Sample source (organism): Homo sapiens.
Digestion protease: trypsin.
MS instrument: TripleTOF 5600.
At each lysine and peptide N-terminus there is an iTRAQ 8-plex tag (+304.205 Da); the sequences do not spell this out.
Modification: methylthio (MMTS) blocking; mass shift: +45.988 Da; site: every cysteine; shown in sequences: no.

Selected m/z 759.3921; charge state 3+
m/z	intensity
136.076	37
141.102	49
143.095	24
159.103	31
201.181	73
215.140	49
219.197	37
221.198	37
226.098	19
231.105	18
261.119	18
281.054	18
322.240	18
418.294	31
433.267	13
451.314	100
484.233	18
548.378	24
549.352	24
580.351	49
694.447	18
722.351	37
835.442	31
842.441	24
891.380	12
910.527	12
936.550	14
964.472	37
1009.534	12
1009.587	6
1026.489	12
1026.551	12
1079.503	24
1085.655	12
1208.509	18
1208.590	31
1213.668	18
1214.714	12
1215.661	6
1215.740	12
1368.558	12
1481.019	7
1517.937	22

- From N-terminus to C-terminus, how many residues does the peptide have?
  14 residues long.

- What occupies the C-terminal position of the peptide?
  Lysine, i.e. K.

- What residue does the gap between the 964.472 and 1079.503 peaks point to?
  Measured gap 115.031 versus residue mass 115.027: a match to aspartate (D).

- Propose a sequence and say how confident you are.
  SNSELEDEILCLEK (confidence 0.99)

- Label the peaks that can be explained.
  451.314 [y1]; 580.351 [y2]; 964.472 [b6]; 722.351 [b4]; 835.442 [b5]; 842.441 [y4]; 1079.503 [b7]

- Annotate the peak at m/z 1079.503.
  The ion at m/z 1079.503 is b7, corresponding to the first 7 residues (SNSELED), charge 1+.

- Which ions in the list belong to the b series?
  b4, b5, b6 and b7.

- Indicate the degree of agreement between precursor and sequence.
  Error +0.3 ppm vs. calculated m/z 759.3918.